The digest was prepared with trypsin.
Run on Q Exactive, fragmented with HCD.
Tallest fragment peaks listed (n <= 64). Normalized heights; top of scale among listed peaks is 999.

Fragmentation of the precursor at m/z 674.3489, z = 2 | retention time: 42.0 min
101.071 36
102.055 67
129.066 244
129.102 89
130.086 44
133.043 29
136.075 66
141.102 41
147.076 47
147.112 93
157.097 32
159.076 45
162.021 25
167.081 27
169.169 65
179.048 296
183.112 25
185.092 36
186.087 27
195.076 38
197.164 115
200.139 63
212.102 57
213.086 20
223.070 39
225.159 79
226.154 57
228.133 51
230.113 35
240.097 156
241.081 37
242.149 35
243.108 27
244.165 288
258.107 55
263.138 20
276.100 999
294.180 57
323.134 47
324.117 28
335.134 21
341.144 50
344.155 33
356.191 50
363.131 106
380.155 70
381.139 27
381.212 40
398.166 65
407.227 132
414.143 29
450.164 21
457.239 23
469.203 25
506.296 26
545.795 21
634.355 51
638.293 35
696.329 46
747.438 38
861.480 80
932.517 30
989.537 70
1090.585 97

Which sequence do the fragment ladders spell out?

At charge 2+, a precursor m/z of 674.3489 gives a neutral mass of 1346.683 Da.

Start at 19.018 (water plus a proton) and follow the y series from the C-terminus:
y1 147.112: +128.094 = K
y2 244.165: +97.053 = P
y3 407.227: +163.062 = Y
y4 506.296: +99.069 = V
y5 634.355: +128.059 = Q
y6 747.438: +113.083 = L/I
y7 861.480: +114.042 = N
y8 932.517: +71.037 = A
y9 989.537: +57.020 = G
y10 1090.585: +101.048 = T
Subtracting the last y ion from MH+: 257.11 = a gap that may be A + W, or E + Q (this step gives no order)

So far the sequence reads [257.11]TGANLQVYPK, with masses in place of the unread parts. Each L may be isoleucine.

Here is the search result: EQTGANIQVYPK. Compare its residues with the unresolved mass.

The gap of 257.11 is EQ, calculated 257.101.
Whole peptide: calculated 1346.683 Da, measured 1346.683.

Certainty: 0.99
Fragment ions: y1 147.112, y2 244.165, y3 407.227, y4 506.296, y5 634.355, y6 747.438, y7 861.480, y8 932.517, y9 989.537, y10 1090.585, y10^2 545.795, b2 258.107, y1-H2O 129.102, y1-NH3 130.086, y2-H2O 226.154, b2-H2O 240.097, b2-NH3 241.081, b3-H2O 341.144, b4-H2O 398.166, b5-H2O 469.203, b7-H2O 696.329, a1 102.055, a2 230.113, internal-GAN 243.108, internal-TGAN 344.155, internal-NIQ 356.191, imm. Q 101.071, imm. Y 136.075